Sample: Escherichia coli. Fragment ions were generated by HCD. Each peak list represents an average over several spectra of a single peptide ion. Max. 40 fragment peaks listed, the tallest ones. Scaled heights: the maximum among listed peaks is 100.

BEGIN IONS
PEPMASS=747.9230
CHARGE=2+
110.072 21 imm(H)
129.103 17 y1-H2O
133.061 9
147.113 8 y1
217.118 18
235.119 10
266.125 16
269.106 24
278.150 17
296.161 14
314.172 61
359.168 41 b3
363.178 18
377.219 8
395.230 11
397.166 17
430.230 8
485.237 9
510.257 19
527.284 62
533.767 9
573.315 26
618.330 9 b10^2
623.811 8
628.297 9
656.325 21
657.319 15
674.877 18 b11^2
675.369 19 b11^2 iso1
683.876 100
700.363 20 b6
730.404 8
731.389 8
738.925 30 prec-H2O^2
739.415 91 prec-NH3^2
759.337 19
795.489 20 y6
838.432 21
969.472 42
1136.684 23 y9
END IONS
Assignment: RSDVIEIREHLK - 90%
Mods: none
Formula: C64H111N21O20
Monoisotopic mass: 1493.8314 Da
Protein: Pyruvate kinase I (pykF, P0AD61)
Species: Escherichia coli
Order not shown by the fragments: R1-D3, V4-E6, I7-H10